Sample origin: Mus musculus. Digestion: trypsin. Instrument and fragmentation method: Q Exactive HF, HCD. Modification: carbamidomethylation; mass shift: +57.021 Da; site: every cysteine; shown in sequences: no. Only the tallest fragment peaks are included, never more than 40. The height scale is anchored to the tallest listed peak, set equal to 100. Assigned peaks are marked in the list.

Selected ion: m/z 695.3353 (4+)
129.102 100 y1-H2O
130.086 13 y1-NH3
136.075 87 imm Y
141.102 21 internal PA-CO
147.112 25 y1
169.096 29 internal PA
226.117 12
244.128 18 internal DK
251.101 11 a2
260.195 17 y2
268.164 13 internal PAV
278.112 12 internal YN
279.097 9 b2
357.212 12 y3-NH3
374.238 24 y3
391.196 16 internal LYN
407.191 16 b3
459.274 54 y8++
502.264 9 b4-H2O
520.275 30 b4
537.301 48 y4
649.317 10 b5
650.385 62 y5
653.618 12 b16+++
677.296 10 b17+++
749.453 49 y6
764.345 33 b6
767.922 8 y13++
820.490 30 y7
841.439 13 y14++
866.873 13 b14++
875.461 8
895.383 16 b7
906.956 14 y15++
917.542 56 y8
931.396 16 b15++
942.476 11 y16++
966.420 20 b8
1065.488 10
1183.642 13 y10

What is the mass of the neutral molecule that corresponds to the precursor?
It is 2777.312 Da, since (m/z − 1.00728) × 4 gives that value.

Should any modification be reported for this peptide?
Reportable modification: yes; oxidation on M10.

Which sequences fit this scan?
YDKIEDMAMM(ox)THLHEPAVLYNLK
Est. probability: 95%

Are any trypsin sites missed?
n = 1; after K3.